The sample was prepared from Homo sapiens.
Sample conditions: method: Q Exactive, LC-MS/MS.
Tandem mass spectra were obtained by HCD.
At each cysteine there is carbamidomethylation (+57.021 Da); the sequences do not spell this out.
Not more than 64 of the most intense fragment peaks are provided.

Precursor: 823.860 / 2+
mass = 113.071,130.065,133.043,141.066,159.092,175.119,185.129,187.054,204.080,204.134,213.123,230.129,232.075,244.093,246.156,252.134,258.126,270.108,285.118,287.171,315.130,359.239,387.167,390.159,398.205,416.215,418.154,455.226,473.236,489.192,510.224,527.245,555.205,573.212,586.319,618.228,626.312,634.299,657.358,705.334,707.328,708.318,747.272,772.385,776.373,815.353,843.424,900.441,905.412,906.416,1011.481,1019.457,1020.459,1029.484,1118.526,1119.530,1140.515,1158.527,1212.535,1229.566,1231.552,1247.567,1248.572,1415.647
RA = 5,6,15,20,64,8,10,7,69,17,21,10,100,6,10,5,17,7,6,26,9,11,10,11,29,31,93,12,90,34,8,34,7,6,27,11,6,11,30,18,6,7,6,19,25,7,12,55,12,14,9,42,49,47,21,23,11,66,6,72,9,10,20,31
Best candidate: CAWAEEGADALGPDGK
Confidence in the match: 99%
Other candidates: none
Modifications: only the fixed ones; Formula: C69H103N19O26S; Monoisotopic mass: 1645.7042 Da; Matched intensity: 68%; Protein match: Ketohexokinase (KHK, P50053); Protein positions: 223-238; Stretches of unproven order: C1-A2, P13-D14, G15-K16
Fragment annotation: 232.075: b2, 418.154: b3, 473.236: y5, 1229.566: y13, 204.080: a2, 1158.527: y12, 159.092: imm. W, 900.441: y10, 1029.484: y11, 489.192: b4, 416.215: y4, 1415.647: y14, 657.358: y7, 398.205: y4-H2O, 586.319: y6, 772.385: y8, 204.134: y2, 133.043: a1, 843.424: y9, 455.226: y5-H2O, 618.228: b5, 1140.515: y12-H2O, 390.159: a3, 185.129: internal AL, 387.167: internal WAE, 315.130: internal GADA, 1011.481: y11-H2O, 270.108: internal GPD, 815.353: precursor-NH3²⁺, 747.272: b6, 1212.535: y13-NH3, 244.093: internal GAD